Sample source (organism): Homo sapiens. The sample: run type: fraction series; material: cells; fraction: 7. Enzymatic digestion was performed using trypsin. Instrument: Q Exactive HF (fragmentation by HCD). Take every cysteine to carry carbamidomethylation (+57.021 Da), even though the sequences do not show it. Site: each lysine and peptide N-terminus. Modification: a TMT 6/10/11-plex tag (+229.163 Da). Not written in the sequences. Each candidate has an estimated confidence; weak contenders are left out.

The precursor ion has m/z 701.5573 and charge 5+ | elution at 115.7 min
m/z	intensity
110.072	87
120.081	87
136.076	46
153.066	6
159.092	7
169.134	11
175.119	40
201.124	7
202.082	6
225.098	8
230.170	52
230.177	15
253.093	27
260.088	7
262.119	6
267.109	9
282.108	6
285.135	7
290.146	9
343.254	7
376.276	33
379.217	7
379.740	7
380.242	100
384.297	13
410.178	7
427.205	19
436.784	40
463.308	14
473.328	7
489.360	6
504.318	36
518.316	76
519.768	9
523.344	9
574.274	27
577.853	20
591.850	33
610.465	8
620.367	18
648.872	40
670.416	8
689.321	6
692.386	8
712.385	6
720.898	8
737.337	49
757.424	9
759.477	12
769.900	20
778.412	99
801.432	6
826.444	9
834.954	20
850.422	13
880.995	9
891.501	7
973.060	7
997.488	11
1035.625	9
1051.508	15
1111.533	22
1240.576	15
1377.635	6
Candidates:
* KGDLYFNSGDLLMVDHENFIYFHDR [99%]
Modified residues: only the fixed ones
Theoretical neutral mass: 3502.7386 Da
Error: +3.3 ppm
Share of listed intensity explained: 78%
Backbone bonds with an ion: 20 of 24
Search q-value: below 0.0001
Protein match: Long-chain fatty acid transport protein 2 (SLC27A2, O14975)
Protein positions: 456-480
Species: Homo sapiens
Residues the ladder does not order: K1-D3, M13-D15
Identified fragments: 175.119: y1+, 290.146: y2+, 427.205: y3+, 574.274: y4+, 737.337: y5+, 850.422: y6+, 997.488: y7+, 1111.533: y8+, 1240.576: y9+, 1377.635: y10+, 689.321: y10++, 759.477: b3+, 380.242: b3++, 436.784: b4++, 1035.625: b5+, 518.316: b5++, 591.850: b6++, 648.872: b7++, 692.386: b8++, 720.898: b9++, 778.412: b10++, 834.954: b11++, 891.501: b12++, 410.178: y3-NH3+, 712.385: b9-NH3++, 769.900: b10-NH3++, 826.444: b11-NH3++, 202.082: NS internal, 225.098: DH-CO internal, 253.093: DH internal, 260.088: SGD internal, 262.119: FN internal, 267.109: HE internal, 285.135: FH internal, 110.072: Imm-H, 120.081: Imm-F, 136.076: Imm-Y, 230.170: cleaved tag